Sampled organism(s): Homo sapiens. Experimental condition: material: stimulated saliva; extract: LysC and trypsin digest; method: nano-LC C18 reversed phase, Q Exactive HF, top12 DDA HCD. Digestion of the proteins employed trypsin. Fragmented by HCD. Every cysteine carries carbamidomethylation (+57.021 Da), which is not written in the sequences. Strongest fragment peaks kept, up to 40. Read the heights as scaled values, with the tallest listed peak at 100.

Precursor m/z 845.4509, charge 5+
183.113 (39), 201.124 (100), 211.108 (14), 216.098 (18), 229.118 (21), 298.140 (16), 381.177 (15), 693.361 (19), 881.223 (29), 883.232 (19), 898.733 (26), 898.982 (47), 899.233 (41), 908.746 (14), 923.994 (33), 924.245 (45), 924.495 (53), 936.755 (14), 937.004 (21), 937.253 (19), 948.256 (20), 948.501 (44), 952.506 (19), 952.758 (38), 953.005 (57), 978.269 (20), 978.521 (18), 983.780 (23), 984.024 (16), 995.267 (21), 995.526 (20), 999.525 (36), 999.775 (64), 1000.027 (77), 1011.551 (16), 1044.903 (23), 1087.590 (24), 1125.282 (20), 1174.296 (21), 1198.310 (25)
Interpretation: EVSTNTAM(+15.99)IQTSKTEITELRRTLQGLEIELQSQLSMK
ID confidence: tentative
Not ruled out: EVSTNTAMIQTSKTEITELRRTLQGLEIELQSQLSM(+15.99)K - speculative
Positional isomers that this scan does not fully resolve.
Observed mass: 4222.218 Da
Fragment annotation (first sequence): [(201.124, "a2"), (211.108, "b2-H2O"), (229.118, "b2"), (298.140, "b3-H2O"), (693.361, "y6"), (1044.903, "y27(3+)"), (1087.590, "y28(3+)"), (1125.282, "y29(3+)"), (1174.296, "y30(3+)")]